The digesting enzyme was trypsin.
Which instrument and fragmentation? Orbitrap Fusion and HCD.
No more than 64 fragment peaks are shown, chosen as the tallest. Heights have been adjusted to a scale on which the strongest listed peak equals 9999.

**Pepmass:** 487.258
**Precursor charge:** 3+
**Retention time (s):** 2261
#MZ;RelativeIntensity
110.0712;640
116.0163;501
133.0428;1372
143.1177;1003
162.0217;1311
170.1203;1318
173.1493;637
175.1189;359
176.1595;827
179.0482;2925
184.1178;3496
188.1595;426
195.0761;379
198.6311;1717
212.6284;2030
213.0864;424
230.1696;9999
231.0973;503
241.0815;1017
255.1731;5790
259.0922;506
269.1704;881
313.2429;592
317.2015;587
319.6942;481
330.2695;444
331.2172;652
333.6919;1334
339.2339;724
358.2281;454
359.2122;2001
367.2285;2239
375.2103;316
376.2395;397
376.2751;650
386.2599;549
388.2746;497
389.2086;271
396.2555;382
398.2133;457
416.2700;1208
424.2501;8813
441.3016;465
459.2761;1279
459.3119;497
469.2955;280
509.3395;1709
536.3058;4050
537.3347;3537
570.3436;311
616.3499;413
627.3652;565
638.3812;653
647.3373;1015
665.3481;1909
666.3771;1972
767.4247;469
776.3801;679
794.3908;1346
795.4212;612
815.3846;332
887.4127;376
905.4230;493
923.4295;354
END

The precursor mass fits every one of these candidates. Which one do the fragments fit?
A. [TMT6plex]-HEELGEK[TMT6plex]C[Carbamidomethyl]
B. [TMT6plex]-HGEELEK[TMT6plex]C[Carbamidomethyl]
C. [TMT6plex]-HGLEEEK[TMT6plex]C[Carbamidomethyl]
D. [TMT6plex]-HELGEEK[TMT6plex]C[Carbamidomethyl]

Result: C, [TMT6plex]-HGLEEEK[TMT6plex]C[Carbamidomethyl]. A count of matched b and y ions gives 7 for A, 9 for B, 15 for C and 10 for D.

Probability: 0.99
Ion assignments: 179.0482 = y1; 536.3058 = y2; 665.3481 = y3; 794.3908 = y4; 923.4295 = y5; 367.2285 = b1; 184.1178 = b1²⁺; 424.2501 = b2; 212.6284 = b2²⁺; 537.3347 = b3; 269.1704 = b3²⁺; 666.3771 = b4; 333.6919 = b4²⁺; 795.4212 = b5; 398.2133 = b5²⁺; 647.3373 = y3-H2O; 776.3801 = y4-H2O; 905.4230 = y5-H2O; 389.2086 = b5-H2O²⁺; 339.2339 = a1; 396.2555 = a2; 509.3395 = a3; 638.3812 = a4; 767.4247 = a5; 231.0973 = int(EE-CO); 241.0815 = int(EE-H2O); 259.0922 = int(EE); 616.3499 = int(EEK[TMT6plex]); 110.0712 = imm(H); 133.0428 = imm(C(cam)); 230.1696 = intact tag